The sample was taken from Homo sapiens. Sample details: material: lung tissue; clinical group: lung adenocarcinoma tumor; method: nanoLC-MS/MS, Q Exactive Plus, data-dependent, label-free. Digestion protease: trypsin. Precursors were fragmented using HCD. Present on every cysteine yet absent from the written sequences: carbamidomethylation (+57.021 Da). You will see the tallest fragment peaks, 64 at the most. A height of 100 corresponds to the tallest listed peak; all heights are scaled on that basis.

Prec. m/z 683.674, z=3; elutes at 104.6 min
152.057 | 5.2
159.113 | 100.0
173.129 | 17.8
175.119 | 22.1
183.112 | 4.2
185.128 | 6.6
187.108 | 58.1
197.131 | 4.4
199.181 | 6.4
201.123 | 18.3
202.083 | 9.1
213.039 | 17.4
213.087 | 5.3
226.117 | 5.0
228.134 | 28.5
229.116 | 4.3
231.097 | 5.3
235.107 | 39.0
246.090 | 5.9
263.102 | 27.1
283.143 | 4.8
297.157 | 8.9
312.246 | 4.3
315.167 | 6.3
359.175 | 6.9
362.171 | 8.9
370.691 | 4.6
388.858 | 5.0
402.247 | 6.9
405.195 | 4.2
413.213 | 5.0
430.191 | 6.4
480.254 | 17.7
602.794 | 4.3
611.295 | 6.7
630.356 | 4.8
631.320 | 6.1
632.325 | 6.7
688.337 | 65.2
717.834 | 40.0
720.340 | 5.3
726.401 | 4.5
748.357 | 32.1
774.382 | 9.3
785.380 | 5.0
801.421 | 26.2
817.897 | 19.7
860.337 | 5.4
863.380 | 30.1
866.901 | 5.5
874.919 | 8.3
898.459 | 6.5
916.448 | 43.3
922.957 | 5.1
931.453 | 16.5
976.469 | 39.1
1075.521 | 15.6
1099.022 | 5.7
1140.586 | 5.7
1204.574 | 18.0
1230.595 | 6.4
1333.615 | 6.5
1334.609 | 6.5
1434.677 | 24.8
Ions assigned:
175.119  y1
480.254  y4
611.295  y5
748.357  y6
863.380  y7
976.469  y8
1075.521  y9
1204.574  y10
602.794  y10(2+)
1333.615  y11
1434.677  y12
717.834  y12(2+)
774.382  y13(2+)
817.897  y14(2+)
874.919  y15(2+)
931.453  y16(2+)
187.108  b2
922.957  y16-17(2+)
159.113  a2
173.129  internal SI-28
183.112  internal SI-18
201.123  internal SI
202.083  internal NS
213.087  internal TE-18
228.134  internal LN
229.116  internal EV
231.097  internal TE
297.157  internal LNS-18
315.167  internal LNS
1334.609  y11 iso1
Peptide: SVLNSITEEVLDHMGTFR as its M+1 isotope 0.90
Modified residues: none
Formula: C88H142N24O30S
Calculated monoisotopic mass: 2047.0044 Da
Share of listed intensity explained: 61%
Protein: Origin recognition complex subunit 2 (ORC2, Q13416)
Organism: Homo sapiens
Neutral mass: 2048.000 Da (M+1 peak)
Residues the ladder does not order: S1-V2, G15-F17
Apparently also in the isolation window: DFVMNLVNSLDIGNDNIR, 3+, precursor 683.67. Ions: b2 263.102, b3 362.171, y3 402.247, y5 631.320, y6 688.337, b6 720.340, y7 801.421, y8 916.448